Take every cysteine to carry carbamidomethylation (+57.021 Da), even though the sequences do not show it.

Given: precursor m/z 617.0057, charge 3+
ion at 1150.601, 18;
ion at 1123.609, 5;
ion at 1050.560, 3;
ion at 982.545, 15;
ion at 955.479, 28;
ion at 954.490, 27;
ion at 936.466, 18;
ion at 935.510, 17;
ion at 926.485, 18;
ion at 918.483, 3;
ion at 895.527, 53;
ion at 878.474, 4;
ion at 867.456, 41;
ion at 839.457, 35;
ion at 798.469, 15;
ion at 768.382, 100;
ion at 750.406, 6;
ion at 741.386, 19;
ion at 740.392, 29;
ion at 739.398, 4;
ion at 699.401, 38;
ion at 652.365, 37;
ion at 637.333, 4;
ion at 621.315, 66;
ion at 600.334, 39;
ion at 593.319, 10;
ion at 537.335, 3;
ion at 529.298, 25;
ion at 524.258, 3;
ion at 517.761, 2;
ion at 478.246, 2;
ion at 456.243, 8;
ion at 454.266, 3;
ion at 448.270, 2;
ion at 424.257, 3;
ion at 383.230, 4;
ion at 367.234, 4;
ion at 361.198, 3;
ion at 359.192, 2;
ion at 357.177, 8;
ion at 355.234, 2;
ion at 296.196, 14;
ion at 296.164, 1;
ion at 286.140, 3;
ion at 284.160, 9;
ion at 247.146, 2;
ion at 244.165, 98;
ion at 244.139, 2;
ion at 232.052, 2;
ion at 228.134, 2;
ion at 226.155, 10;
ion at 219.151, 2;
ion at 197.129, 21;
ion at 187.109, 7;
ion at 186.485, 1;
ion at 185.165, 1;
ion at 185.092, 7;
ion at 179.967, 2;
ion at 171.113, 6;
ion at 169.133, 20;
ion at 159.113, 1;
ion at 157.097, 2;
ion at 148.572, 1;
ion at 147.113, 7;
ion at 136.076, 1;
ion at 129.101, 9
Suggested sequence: RFGPYFVSPVVAGLDPK
Confidence: near certain
Modified residues: none
Share of listed intensity explained: 84%
Cleavages seen: 12 of 16
Source protein: Proteasome component PUP3 (SMACR_04582, A0A8S9A1E6)
Protein positions: 85-101
Order taken from the database: R1-G3, P4-Y5, G13-L14
Fragment ions:
147.113: y1
244.165: y2
359.192: y3
529.298: y5
600.334: y6
699.401: y7
798.469: y8
895.527: y9
448.270: y9++
982.545: y10
361.198: b3
621.315: b5
768.382: b6
867.456: b7
954.490: b8
1150.601: b10
129.101: y1-H2O
226.155: y2-H2O
454.266: y4-H2O
936.466: b8-H2O
517.761: b9-NH3++
593.319: a5
740.392: a6
839.457: a7
926.485: a8
157.097: int(SP-CO)
159.113: int(VS-CO)
169.133: int(PV-CO)
171.113: int(VA)
185.092: int(SP)
187.109: int(VS)
197.129: int(PV)
219.151: int(FV-CO)
228.134: int(VAG)
247.146: int(FV)
284.160: int(VSP)
286.140: int(GLD)
296.196: int(PVV)
357.177: int(AGLD)
367.234: int(PVVA)
383.230: int(VSPV)
424.257: int(PVVAG)
136.076: Y immonium

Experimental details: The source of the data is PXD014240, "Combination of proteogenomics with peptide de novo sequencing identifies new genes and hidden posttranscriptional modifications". The sample comes from Sordaria macrospora. Sample details: strain: R19027 (wild type); genotype: wild type; genome: PRJNA391581; material: mycelium; time: 7 days; medium: BMM liquid medium; method: trypsin digestion, pH 8. Cleaved with trypsin.